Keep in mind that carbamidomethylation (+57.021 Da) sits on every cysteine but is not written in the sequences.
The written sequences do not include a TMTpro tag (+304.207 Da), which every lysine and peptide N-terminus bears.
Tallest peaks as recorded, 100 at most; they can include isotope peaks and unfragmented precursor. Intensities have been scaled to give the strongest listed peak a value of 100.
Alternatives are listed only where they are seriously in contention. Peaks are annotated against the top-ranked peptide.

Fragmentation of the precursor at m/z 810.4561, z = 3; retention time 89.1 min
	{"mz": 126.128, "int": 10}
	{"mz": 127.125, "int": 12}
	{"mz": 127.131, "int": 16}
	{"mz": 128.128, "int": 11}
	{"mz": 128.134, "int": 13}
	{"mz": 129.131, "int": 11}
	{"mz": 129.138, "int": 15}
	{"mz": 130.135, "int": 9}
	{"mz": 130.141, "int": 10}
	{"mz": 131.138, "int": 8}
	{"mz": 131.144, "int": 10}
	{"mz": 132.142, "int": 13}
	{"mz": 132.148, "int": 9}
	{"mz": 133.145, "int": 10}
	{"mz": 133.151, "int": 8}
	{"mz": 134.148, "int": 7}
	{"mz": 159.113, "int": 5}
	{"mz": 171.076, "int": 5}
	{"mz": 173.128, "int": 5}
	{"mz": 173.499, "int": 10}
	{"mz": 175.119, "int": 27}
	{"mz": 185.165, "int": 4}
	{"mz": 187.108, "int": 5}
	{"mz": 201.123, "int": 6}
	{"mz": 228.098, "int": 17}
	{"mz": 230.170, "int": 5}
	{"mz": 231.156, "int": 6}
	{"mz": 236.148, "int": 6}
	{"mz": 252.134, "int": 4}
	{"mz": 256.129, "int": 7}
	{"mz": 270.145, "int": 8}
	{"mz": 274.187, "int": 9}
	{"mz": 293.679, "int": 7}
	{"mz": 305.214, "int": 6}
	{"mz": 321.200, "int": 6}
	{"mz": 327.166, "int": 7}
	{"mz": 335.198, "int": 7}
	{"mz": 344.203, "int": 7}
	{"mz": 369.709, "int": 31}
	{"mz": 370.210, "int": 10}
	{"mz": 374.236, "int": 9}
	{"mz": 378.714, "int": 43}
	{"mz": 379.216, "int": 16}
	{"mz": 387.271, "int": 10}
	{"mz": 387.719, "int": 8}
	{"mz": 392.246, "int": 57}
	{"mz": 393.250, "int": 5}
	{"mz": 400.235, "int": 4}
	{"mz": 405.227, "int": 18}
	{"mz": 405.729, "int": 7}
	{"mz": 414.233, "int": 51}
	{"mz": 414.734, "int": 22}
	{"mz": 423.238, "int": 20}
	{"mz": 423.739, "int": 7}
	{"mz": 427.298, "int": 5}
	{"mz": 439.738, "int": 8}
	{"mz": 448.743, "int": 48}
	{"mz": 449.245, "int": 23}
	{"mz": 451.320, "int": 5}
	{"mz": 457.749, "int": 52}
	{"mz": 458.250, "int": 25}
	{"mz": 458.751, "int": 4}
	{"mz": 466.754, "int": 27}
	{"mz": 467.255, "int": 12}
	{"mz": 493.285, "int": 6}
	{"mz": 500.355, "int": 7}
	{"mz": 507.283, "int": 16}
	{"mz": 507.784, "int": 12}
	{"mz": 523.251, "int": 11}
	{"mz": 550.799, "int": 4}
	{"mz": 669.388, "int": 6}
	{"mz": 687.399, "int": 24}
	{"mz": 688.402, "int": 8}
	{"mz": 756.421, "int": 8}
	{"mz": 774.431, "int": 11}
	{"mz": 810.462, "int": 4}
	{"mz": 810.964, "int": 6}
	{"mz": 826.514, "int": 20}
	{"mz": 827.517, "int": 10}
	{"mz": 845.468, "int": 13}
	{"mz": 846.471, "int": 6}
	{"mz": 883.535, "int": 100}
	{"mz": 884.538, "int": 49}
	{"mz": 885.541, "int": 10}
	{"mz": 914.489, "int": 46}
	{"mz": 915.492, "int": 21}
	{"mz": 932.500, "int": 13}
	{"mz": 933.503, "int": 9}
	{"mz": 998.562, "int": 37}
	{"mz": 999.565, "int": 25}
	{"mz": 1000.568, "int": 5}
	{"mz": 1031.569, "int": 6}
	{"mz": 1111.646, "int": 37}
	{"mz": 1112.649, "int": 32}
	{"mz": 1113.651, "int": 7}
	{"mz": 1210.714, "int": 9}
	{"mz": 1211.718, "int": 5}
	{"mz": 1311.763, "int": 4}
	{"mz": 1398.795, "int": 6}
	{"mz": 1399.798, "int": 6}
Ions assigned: 175.12 y1 +R, 274.19 y2 +V, 387.27 y3 +L, 500.36 y4 +I, 826.51 y7 +PTQ, 883.54 y8 +G, 998.56 y9 +D, 1111.65 y10 +I, 1210.71 y11 +V, 1311.76 y12 +T, 1398.80 y13 +S, 392.25 b1 +S, 687.40 b4 +PPT, 774.43 b5 +S, 845.47 b6 +A, 932.50 b7 +S, 1031.57 b8 +V, 669.39 b4-18, 756.42 b5-18, 914.49 b7-18, 810.46 precursor^3, 159.11 int SV-28, 173.13 int TV-28, 187.11 int SV, 201.12 int TV, 256.13 int GPT, 327.17 int PTQ, 305.21 whole tag, 126.13 tag reporter, 127.13 tag reporter, 127.13 tag reporter, 128.13 tag reporter, 128.13 tag reporter, 129.13 tag reporter, 129.14 tag reporter, 130.14 tag reporter, 130.14 tag reporter, 131.14 tag reporter, 131.14 tag reporter, 132.14 tag reporter, 132.15 tag reporter, 133.15 tag reporter, 133.15 tag reporter, 134.15 tag reporter, 393.25 b1+i, 688.40 b4+i, 827.52 y7+i, 846.47 b6+i, 884.54 y8+i, 885.54 y8+2i, 915.49 b7-18+i, 933.50 b7+i, 999.57 y9+i, 1000.57 y9+2i, 1112.65 y10+i, 1113.65 y10+2i, 1211.72 y11+i, 1399.80 y13+i
Suggested sequence: SPPTSASVSTVIDGPTQILVR (firm, 99%)
Intensity explained: 59%
Backbone bonds with an ion: 16 of 20
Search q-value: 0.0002
From protein: Tenascin-R (Tnr, F1LQ63)
Protein's organism: Rattus norvegicus
Precursor neutral mass: 2428.346 Da
Stretches of unproven order: P2-T4, P15-Q17

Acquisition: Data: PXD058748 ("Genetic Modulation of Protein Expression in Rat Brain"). The biological source of the sample is Rattus norvegicus. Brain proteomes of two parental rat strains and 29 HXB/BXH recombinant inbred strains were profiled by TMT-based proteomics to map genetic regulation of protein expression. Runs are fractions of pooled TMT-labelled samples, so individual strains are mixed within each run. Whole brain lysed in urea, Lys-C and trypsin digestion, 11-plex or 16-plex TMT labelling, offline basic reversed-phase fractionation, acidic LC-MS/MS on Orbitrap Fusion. Sample conditions: material: whole brain. Proteolytic enzyme: trypsin. The mass spectrometer used was Orbitrap Fusion, with HCD as the fragmentation method.